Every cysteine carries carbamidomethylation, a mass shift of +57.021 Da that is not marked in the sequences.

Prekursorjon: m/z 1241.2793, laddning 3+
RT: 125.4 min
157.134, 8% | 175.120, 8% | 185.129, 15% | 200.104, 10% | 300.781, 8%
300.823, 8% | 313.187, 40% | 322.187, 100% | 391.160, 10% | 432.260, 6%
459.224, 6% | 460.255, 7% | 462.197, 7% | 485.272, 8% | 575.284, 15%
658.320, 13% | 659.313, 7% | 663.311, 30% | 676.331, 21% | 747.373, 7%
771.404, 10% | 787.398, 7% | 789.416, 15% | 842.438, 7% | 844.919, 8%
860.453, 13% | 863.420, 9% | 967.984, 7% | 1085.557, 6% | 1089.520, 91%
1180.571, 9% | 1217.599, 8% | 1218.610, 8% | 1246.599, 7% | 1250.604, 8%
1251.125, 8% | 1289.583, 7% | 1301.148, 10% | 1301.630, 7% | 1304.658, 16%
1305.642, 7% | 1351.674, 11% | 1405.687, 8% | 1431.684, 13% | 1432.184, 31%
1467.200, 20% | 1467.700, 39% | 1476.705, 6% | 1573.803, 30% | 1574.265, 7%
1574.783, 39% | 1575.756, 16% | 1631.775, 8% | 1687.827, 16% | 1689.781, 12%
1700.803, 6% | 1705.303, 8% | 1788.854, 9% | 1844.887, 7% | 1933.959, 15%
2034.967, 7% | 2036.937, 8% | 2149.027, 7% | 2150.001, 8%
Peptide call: LAQFDTLACTTGSSVHVFVNPATSKPESLPEDFR
Conf.: very high, 99%
Modified residues: only the fixed ones; Molecular formula: C164H253N43O54S; Intensity explained: 82%; Bond coverage: 24 of 33; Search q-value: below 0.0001; Organism: Rattus norvegicus; Order not shown by the fragments: L1-A2, G12-V15, F18-V19, P26-E27, S28-L29, P30-D32
Ion assignments:
157.134, 8% a2 | 175.120, 8% y1 | 185.129, 15% b2 | 200.104, 10% AQ internal | 300.781, 8% ?
300.823, 8% ? | 313.187, 40% b3 | 322.187, 100% y2 | 391.160, 10% QFD internal | 432.260, 6% a4
459.224, 6% ? | 460.255, 7% b4 | 462.197, 7% AQFD internal | 485.272, 8% PATSK internal | 575.284, 15% b5
658.320, 13% b6-H2O | 659.313, 7% b6-NH3 | 663.311, 30% y5 | 676.331, 21% b6 | 747.373, 7% ?
771.404, 10% b7-H2O | 787.398, 7% y14++ | 789.416, 15% b7 | 842.438, 7% b8-H2O | 844.919, 8% ?
860.453, 13% b8 | 863.420, 9% y7 | 967.984, 7% ? | 1085.557, 6% y19++ | 1089.520, 91% y9
1180.571, 9% ? | 1217.599, 8% y10 | 1218.610, 8% y10 iso1 | 1246.599, 7% ? | 1250.604, 8% y23++
1251.125, 8% ? | 1289.583, 7% ? | 1301.148, 10% y24++ | 1301.630, 7% ? | 1304.658, 16% y11
1305.642, 7% ? | 1351.674, 11% y25++ | 1405.687, 8% y12 | 1431.684, 13% y26++ | 1432.184, 31% y26++ iso1
1467.200, 20% y27++ | 1467.700, 39% y27++ iso1 | 1476.705, 6% y13 | 1573.803, 30% y14 | 1574.265, 7% y29++
1574.783, 39% ? | 1575.756, 16% ? | 1631.775, 8% y30++ | 1687.827, 16% y15 | 1689.781, 12% b16
1700.803, 6% b32++ | 1705.303, 8% y31++ | 1788.854, 9% b17 | 1844.887, 7% ? | 1933.959, 15% y17
2034.967, 7% b19 | 2036.937, 8% ? | 2149.027, 7% b20 | 2150.001, 8% ?

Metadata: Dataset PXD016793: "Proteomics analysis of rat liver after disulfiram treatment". Taxonomy: Rattus norvegicus. Sample details: strain: Sprague-Dawley; material: liver; treatment: none (standard diet alone); dose: 0 mg/kg body weight; medium: standard diet; time: 12 weeks. Proteins were cut into peptides with trypsin. Measured on Q Exactive (HCD).